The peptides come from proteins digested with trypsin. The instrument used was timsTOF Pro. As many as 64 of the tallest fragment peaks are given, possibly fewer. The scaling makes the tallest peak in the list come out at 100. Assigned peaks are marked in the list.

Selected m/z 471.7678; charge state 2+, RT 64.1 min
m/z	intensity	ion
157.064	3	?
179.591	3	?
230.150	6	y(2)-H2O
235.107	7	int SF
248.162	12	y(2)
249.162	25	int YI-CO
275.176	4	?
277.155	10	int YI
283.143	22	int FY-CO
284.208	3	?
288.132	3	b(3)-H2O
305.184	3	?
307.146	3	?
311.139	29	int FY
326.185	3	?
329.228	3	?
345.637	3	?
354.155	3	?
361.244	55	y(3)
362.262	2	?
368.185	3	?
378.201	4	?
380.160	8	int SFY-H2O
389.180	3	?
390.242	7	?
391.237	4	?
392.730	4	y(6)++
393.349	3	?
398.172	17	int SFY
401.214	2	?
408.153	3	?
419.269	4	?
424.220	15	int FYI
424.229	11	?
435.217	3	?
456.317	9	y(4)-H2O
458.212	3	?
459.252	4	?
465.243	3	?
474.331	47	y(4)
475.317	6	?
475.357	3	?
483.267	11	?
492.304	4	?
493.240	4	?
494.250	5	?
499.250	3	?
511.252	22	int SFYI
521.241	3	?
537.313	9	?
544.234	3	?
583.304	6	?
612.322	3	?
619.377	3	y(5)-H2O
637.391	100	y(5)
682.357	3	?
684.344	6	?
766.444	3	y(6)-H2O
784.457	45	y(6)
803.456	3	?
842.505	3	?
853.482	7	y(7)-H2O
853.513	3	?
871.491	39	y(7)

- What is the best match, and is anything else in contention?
  ASFYILTK [99%]

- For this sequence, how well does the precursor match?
  m/z (calc) = 471.7684; error = -1.2 ppm.